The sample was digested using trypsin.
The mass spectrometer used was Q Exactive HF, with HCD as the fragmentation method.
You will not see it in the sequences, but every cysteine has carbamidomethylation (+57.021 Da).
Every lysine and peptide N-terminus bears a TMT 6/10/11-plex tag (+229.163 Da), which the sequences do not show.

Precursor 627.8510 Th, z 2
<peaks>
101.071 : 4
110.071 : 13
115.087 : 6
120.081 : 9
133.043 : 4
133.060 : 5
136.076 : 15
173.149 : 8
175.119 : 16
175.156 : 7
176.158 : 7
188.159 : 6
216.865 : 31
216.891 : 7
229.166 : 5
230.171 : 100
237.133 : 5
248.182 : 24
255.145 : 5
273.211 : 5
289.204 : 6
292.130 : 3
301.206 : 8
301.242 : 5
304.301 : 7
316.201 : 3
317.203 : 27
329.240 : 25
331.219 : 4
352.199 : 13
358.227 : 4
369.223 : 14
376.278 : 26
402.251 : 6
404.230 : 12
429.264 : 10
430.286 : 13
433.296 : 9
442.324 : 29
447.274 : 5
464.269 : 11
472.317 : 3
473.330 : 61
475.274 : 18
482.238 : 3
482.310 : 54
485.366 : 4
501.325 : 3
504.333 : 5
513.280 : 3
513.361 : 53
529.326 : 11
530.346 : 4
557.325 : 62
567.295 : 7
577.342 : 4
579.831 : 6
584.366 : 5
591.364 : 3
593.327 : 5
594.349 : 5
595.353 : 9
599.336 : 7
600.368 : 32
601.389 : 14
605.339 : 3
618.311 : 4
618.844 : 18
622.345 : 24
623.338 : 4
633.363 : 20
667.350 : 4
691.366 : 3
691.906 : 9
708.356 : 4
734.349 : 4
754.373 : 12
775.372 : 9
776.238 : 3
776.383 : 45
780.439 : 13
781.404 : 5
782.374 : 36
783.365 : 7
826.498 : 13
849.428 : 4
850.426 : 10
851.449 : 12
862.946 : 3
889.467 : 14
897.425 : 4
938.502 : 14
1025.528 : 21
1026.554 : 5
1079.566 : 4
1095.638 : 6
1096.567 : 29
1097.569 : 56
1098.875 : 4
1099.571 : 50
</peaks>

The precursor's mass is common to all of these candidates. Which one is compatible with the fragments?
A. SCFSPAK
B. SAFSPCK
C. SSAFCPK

C (SSAFCPK). Tally of matched b and y ions: 4 for A, 5 for B and 10 for C.

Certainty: confident
Peak annotations:
- 120.081: imm F
- 133.043: imm C(cam)
- 230.171: intact tag
- 289.204: a1
- 317.203: b1
- 376.278: y1
- 404.230: b2
- 447.274: a3
- 473.330: y2
- 475.274: b3
- 594.349: a4
- 618.844: parent-H2O^2+
- 622.345: b4
- 633.363: y3
- 780.439: y4
- 782.374: b5
- 938.502: y6